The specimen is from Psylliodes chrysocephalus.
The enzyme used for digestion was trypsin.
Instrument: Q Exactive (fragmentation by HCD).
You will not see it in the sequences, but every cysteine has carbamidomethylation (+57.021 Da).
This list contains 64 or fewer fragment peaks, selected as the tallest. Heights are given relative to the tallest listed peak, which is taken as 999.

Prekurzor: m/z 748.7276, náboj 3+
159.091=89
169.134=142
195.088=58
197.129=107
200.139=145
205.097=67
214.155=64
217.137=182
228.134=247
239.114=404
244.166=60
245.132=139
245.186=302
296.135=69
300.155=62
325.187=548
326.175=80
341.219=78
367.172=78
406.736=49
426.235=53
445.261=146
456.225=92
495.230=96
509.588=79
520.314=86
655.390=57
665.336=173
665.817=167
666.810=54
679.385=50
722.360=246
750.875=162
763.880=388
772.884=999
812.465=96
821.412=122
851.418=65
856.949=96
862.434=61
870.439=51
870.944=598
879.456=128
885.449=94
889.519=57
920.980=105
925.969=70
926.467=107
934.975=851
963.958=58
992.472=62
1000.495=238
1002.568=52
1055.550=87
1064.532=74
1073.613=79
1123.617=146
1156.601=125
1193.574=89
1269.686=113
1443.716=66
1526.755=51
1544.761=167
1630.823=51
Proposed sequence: THGAQGLWNVEHLTPVQMLL [0.99]
Modifications: none; Precursor mass error: +3.9 ppm; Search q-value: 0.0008; Protein match: Uncharacterized protein (PSYICH_LOCUS1754, A0A9P0CJC7); Location: 225-244; Measured neutral mass: 2243.161 Da
Annotated peaks: imm. W = 159.091, internal-PV-CO = 169.134, internal-HG = 195.088, internal-PV = 197.129, internal-VQ-CO = 200.139, internal-ML-CO = 217.137, internal-VQ = 228.134, b2 = 239.114, internal-ML = 245.132, y2 = 245.186, b3 = 296.135, internal-PVQ = 325.187, b4 = 367.172, internal-TPVQ = 426.235, internal-PVQM = 456.225, b5 = 495.230, b7 = 665.336, b12 2+ = 665.817, b13 2+ = 722.360, b14-H2O 2+ = 763.880, b14 2+ = 772.884, b15 2+ = 821.412, b8 = 851.418, b16-NH3 2+ = 862.434, b16 2+ = 870.944, b17-H2O 2+ = 925.969, b17-NH3 2+ = 926.467, b17 2+ = 934.975, b18 2+ = 1000.495, b10 = 1064.532, b11 = 1193.574, b13 = 1443.716, b14-H2O = 1526.755, b14 = 1544.761